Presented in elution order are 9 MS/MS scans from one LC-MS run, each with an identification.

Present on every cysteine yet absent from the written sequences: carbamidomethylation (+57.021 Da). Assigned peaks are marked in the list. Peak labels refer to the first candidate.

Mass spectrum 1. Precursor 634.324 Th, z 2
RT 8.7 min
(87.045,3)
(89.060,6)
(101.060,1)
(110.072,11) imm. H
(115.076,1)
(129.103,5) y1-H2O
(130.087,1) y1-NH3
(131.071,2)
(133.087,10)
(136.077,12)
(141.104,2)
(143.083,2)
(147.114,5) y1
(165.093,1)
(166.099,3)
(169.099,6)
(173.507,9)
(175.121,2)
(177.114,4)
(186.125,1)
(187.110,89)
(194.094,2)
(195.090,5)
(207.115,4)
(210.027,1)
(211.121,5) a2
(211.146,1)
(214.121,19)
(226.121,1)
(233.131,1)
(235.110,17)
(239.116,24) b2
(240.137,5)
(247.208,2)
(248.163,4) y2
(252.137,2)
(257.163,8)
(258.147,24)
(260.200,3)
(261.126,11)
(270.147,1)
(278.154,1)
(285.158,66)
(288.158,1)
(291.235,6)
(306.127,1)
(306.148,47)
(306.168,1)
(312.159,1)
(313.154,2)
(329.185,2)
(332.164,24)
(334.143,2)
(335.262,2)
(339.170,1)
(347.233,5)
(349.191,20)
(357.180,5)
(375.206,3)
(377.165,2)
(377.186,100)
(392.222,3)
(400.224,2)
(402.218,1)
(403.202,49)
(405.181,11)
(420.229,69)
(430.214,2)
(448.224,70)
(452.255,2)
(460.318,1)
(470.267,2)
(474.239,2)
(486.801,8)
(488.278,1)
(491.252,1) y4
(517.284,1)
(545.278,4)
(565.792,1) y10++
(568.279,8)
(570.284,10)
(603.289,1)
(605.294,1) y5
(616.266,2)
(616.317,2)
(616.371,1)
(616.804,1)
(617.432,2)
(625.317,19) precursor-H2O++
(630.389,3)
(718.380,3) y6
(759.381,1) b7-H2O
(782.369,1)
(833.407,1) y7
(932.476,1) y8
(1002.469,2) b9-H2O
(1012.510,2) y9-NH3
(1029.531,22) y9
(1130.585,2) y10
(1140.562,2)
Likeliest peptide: HTPVDLNNETK 0.90
Formula: C53H86N16O20
Calculated monoisotopic mass: 1266.6204 Da
Backbone bonds with an ion: 9 of 10
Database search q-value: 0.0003
Neutral mass: 1266.633 Da
Order taken from the database: N8-E9

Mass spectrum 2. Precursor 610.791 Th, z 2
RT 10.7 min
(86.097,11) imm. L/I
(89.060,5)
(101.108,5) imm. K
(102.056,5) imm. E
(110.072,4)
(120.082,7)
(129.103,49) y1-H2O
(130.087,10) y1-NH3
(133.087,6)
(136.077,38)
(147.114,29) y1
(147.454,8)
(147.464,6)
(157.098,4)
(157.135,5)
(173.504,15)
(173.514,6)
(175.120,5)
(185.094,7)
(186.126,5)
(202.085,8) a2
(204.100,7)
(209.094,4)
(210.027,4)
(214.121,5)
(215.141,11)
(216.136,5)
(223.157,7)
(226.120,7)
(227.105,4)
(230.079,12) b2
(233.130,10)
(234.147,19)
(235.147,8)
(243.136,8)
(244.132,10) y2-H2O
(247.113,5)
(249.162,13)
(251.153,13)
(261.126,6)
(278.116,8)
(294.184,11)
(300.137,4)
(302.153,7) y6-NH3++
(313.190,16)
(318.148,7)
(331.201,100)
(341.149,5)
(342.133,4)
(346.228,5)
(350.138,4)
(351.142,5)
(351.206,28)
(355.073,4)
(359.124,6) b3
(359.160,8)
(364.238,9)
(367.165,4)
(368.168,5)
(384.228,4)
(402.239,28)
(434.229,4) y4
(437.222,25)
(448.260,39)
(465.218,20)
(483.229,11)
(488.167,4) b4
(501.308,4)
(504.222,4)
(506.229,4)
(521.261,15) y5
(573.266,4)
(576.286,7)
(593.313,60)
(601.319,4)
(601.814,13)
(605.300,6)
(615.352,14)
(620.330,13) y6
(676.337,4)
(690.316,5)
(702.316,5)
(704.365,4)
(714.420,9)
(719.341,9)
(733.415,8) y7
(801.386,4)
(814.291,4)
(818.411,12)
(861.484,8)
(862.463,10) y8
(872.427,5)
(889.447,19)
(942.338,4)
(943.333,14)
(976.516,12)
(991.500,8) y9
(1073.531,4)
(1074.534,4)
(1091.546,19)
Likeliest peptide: NDEELVSTADK 0.90
Formula: C49H81N13O23
Calculated monoisotopic mass: 1219.5568 Da
Backbone bonds with an ion: 7 of 10
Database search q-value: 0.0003
Neutral mass: 1219.567 Da
Order taken from the database: N1-D2, T8-D10

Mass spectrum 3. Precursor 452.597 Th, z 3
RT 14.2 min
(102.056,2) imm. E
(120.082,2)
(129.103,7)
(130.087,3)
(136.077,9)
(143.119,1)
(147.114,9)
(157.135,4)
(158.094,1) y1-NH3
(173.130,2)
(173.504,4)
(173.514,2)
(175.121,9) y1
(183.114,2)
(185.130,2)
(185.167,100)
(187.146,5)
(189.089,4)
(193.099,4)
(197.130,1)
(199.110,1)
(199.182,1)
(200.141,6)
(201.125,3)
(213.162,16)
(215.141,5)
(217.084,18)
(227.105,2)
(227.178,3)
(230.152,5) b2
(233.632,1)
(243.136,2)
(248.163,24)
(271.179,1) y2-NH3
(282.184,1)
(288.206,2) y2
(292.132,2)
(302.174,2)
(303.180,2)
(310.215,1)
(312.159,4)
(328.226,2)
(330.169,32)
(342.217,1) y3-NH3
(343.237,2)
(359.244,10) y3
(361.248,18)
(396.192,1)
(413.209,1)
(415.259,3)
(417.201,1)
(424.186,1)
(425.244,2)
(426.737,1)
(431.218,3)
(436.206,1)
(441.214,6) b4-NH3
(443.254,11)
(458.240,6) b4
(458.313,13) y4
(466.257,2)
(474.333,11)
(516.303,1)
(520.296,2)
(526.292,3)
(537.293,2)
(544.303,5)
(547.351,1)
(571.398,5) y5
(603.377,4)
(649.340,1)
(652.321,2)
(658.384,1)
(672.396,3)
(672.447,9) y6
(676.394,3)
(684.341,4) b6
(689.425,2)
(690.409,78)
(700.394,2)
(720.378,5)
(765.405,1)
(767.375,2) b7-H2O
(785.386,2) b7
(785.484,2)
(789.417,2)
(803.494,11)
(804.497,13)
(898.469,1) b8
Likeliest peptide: KTNNPETLVALR 0.90
Formula: C58H102N18O19
Calculated monoisotopic mass: 1354.7569 Da
Backbone bonds with an ion: 8 of 11
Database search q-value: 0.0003
Neutral mass: 1354.769 Da
Order taken from the database: K1-T2, P5-E6

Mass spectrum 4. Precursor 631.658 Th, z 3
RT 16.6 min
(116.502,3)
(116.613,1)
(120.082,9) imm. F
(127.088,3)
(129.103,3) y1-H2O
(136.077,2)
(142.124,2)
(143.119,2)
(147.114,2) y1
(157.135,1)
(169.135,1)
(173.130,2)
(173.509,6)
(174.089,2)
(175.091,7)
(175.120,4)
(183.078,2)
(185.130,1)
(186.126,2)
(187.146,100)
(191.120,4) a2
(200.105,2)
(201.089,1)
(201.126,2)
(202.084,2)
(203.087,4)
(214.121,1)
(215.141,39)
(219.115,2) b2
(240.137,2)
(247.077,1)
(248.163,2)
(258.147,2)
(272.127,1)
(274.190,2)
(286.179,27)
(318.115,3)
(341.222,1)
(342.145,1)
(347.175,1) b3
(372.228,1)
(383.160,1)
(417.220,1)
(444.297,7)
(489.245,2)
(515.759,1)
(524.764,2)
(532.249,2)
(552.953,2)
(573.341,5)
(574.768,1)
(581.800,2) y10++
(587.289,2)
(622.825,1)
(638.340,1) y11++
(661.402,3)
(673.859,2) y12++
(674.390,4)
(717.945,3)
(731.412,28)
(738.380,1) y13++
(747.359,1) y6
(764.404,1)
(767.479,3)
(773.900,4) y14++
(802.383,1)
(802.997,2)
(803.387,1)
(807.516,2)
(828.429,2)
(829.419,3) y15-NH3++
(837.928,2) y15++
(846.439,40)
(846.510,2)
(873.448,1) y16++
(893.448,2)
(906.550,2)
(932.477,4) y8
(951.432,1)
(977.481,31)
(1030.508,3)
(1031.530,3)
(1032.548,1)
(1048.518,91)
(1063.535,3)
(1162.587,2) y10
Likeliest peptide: FAQAEALMVGKDEEQVK 0.90
Formula: C82H133N21O28S
Calculated monoisotopic mass: 1891.9350 Da
Backbone bonds with an ion: 10 of 16
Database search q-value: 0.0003
Neutral mass: 1891.952 Da
Order taken from the database: M8-V9, G10-K11, D12-V16

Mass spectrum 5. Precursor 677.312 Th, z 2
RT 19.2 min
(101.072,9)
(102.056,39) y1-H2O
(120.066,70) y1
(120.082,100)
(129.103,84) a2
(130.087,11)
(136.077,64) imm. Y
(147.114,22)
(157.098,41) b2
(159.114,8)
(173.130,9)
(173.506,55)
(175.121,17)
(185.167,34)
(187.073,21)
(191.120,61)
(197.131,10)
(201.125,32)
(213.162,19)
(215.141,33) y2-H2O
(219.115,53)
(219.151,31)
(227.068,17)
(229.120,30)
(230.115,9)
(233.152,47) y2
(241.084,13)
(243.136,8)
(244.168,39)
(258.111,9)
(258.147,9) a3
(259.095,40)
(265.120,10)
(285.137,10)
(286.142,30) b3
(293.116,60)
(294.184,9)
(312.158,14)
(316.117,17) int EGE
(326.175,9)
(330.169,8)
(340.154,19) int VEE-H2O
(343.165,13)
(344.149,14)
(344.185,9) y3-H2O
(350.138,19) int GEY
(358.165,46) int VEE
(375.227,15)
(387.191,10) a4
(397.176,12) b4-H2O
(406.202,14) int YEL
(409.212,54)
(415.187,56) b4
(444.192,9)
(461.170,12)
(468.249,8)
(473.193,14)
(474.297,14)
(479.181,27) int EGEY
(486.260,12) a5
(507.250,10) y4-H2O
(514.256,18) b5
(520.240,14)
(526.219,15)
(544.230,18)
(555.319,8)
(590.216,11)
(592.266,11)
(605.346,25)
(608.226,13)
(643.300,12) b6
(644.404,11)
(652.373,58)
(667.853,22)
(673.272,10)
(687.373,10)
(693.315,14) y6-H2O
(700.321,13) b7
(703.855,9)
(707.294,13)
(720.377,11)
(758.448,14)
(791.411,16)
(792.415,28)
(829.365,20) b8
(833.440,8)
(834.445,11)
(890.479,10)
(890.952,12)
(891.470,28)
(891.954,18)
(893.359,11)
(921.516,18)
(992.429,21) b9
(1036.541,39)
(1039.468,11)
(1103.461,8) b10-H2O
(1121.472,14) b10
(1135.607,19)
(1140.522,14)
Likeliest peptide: GVEEVEGEYELT 0.99
Formula: C58H88N12O25
Calculated monoisotopic mass: 1352.5984 Da
Backbone bonds with an ion: 10 of 11
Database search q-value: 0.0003
Neutral mass: 1352.609 Da
Order taken from the database: G1-V2

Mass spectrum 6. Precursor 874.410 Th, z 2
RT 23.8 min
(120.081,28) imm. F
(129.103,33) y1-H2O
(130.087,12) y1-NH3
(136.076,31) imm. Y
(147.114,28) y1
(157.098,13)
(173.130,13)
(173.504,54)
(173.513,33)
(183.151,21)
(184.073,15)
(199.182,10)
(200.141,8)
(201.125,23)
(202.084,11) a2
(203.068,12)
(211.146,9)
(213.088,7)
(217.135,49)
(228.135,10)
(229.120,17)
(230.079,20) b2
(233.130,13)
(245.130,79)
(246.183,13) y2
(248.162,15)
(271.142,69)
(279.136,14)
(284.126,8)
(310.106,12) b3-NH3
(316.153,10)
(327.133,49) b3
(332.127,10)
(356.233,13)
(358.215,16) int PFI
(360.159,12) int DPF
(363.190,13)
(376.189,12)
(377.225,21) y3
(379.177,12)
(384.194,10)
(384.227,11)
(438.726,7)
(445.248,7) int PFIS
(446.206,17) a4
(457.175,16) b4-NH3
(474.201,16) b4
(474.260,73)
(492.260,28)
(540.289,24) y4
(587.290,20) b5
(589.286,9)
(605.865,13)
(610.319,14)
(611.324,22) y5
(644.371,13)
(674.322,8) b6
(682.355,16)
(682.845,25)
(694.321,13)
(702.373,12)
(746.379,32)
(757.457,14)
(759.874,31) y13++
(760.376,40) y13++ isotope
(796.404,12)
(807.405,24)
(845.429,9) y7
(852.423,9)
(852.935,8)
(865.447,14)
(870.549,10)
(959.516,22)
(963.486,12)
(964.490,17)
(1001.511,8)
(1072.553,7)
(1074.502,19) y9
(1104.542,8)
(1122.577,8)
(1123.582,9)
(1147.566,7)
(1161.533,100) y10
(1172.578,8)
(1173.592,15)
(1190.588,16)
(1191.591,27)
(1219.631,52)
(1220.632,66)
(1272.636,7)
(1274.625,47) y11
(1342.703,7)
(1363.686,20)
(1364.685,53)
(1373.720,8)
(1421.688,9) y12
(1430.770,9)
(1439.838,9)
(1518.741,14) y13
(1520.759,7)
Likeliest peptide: NDPFISNDYAAYMVK 0.99
Formula: C79H114N18O25S
Calculated monoisotopic mass: 1746.7923 Da
Backbone bonds with an ion: 11 of 14
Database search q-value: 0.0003
Neutral mass: 1746.805 Da
Order taken from the database: N1-D2, N7-D8, Y9-A10

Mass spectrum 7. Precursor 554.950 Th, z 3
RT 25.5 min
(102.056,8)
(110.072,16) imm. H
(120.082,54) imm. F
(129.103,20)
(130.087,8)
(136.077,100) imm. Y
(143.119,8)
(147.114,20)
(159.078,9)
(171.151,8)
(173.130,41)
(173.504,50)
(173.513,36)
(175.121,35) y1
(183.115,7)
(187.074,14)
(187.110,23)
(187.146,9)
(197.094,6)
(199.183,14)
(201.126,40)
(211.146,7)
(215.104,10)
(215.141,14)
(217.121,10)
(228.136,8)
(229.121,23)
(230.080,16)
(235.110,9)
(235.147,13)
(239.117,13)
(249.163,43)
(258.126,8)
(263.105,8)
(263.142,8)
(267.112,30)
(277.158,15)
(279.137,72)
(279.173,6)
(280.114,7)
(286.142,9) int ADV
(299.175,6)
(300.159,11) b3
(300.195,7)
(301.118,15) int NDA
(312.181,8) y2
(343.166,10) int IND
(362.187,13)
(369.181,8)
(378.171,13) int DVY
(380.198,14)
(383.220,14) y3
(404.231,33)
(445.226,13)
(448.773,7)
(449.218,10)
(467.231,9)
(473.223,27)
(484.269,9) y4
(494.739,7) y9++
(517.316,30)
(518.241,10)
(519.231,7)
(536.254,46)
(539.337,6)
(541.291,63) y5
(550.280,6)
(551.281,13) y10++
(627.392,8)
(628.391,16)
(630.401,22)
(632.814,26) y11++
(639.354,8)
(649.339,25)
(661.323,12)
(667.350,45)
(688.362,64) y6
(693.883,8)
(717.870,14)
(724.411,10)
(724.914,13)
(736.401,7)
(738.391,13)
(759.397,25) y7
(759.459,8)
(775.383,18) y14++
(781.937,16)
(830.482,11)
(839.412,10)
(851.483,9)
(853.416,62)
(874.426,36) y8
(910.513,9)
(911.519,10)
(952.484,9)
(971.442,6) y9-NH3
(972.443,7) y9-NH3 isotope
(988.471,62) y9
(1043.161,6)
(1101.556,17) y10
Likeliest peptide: LADVYINDAFGTAHR 0.95
Formula: C74H111N21O23
Calculated monoisotopic mass: 1661.8162 Da
Backbone bonds with an ion: 13 of 14
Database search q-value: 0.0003
Neutral mass: 1661.828 Da
Order taken from the database: A2-D3

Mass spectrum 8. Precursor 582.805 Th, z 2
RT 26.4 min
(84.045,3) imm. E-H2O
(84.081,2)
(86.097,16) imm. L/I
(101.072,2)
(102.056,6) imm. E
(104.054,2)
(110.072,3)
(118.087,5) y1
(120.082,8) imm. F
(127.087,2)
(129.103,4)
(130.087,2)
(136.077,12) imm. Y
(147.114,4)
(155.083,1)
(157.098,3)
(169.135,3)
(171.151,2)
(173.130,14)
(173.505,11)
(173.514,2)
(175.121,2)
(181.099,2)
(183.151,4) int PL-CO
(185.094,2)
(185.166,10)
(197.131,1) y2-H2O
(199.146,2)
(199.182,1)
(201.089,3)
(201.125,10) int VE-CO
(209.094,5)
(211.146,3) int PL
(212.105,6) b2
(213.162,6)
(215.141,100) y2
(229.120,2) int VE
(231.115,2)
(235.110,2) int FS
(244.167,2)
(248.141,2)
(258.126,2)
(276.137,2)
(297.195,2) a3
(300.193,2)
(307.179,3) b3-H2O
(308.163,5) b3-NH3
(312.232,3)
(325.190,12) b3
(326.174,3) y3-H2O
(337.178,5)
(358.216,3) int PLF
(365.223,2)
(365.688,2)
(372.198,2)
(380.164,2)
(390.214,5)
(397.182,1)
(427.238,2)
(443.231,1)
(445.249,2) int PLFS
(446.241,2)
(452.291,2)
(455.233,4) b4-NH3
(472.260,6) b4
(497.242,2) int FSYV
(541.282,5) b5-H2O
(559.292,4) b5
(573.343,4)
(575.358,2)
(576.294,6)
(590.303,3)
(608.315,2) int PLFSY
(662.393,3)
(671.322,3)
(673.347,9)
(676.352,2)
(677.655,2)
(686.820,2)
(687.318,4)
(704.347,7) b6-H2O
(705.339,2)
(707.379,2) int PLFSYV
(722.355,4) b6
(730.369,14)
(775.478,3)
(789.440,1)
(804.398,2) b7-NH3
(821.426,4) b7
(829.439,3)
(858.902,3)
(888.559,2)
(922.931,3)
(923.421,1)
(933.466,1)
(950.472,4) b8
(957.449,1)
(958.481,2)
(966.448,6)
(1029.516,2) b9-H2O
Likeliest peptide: NPLFSYVEPV 0.99
Formula: C56H81N11O16
Calculated monoisotopic mass: 1163.5863 Da
Backbone bonds with an ion: 8 of 9
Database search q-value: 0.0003
Neutral mass: 1163.595 Da
Order taken from the database: N1-P2

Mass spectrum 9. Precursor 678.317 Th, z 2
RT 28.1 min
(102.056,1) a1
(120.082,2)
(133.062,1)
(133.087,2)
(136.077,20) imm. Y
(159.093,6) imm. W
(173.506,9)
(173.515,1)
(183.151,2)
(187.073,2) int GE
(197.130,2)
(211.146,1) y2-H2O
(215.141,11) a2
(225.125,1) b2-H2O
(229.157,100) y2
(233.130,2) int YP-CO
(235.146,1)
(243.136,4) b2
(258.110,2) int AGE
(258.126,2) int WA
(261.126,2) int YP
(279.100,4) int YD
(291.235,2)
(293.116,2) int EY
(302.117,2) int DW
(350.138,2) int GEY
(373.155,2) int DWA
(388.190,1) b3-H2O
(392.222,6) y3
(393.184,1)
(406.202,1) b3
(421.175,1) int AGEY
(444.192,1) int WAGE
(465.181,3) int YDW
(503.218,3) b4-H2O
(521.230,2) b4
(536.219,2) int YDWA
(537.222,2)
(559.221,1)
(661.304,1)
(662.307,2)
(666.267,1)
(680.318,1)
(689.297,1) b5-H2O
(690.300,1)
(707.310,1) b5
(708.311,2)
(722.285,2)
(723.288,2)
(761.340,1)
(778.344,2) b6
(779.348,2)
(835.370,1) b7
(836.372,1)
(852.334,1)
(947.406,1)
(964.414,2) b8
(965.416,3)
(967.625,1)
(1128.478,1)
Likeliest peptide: EIYDWAGEYPL 0.99
Formula: C65H86N12O20
Calculated monoisotopic mass: 1354.6081 Da
Backbone bonds with an ion: 8 of 10
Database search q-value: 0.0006
Neutral mass: 1354.619 Da
Order taken from the database: E1-I2, P10-L11

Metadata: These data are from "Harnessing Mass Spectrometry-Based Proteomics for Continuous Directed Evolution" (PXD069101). This one is from Saccharomyces cerevisiae. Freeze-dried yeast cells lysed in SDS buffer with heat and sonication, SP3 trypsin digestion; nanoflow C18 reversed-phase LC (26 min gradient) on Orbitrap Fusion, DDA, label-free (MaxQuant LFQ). Recorded for this sample: method: nano C18 LC, Orbitrap Fusion DDA, label-free. Cleaved with trypsin. Fragmentation = HCD.